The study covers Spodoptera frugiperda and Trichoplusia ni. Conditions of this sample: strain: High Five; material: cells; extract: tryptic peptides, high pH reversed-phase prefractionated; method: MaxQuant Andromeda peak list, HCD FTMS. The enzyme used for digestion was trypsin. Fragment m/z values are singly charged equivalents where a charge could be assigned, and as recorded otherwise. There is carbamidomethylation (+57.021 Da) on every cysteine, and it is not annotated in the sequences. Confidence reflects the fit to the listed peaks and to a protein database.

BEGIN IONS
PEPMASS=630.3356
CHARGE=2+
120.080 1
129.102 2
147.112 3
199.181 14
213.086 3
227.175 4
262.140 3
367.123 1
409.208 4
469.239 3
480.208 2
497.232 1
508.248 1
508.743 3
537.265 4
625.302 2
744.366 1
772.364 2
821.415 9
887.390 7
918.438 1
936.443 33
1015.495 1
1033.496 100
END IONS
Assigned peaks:
120.080 imm(F)
129.102 y1-H2O
147.112 y1
199.181 a2
213.086 int. PD
227.175 b2
262.140 y2
409.208 y3
497.232 int. PDGNI
508.248 y9-H2O^2+
508.743 y9-NH3^2+
537.265 y4
821.415 y7
918.438 y8-H2O
936.443 y8
1033.496 y9
Candidate sequences:
1) LLPDGNIQFDK (99%)
Chemical formula: C57H90N14O18 | Precursor mass error: +0.7 ppm | Explained intensity: 91% | Cleavages seen: 7 of 10 | Residues the ladder does not order: G5-I7